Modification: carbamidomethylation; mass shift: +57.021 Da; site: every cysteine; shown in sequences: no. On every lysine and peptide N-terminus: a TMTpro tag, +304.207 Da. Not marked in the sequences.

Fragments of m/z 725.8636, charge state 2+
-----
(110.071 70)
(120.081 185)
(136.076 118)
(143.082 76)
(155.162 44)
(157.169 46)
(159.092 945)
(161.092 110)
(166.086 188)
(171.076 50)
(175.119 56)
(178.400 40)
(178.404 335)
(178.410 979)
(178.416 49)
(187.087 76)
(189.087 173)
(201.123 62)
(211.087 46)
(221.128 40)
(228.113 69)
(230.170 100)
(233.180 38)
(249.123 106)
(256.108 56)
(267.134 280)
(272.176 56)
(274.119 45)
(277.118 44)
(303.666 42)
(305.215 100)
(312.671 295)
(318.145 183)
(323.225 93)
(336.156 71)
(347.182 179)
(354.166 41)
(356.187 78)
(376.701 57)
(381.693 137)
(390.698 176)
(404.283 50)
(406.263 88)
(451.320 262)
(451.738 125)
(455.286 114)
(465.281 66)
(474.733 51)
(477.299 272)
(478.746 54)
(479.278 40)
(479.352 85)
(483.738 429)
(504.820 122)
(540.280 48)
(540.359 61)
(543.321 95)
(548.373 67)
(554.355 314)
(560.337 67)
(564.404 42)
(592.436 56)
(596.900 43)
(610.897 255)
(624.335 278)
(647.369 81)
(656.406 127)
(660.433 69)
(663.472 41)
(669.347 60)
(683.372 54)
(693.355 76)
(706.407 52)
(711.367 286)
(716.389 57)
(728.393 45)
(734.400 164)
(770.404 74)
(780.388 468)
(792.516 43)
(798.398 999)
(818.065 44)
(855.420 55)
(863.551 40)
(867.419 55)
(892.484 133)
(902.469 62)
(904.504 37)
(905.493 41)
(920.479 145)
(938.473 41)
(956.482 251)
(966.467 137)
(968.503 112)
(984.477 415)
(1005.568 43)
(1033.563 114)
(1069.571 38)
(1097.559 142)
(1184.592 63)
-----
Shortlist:
* TAM[Oxidation]SSWLSTF [confident, 99%]
Modifications: oxidation on M3
Theoretical neutral mass: 1449.7135 Da
Matched intensity: 45%
Backbone bonds with an ion: 9 of 9
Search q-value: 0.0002
Protein match: Late secretory pathway protein AVL9 homolog (AVL9, Q8NBF6)
Protein's organism: Homo sapiens
Peptide ends: one end was not made by the enzyme
Order not shown by the fragments: none
Labelled peaks: 166.086 (y1), 267.134 (y2), 354.166 (y3), 406.263 (b1), 477.299 (b2), 624.335 (b3), 711.367 (b4), 798.398 (b5), 984.477 (b6), 1097.559 (b7), 1184.592 (b8), 249.123 (y2-H2O), 336.156 (y3-H2O), 560.337 (b3-CH4SO), 647.369 (b4-CH4SO), 693.355 (b4-H2O), 734.400 (b5-CH4SO), 780.388 (b5-H2O), 920.479 (b6-CH4SO), 966.467 (b6-H2O), 1033.563 (b7-CH4SO), 683.372 (a4), 770.404 (a5), 956.482 (a6), 1069.571 (a7), 120.081 (imm F), 159.092 (imm W), 305.215 (tag ion)

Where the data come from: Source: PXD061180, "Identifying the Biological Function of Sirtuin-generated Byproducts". Species of origin: Homo sapiens. Conditions of this sample: strain: HCT116; material: cell lysate; extract: soluble fraction after 48-58 °C heat gradient; multiplexed treatments: water control, O-acetyl-ADP-ribose, ADP-ribose, nicotinamide, NAD, AMP (1 mM each). Proteins were digested with trypsin. Recorded with HCD fragmentation (instrument: Orbitrap Fusion Lumos).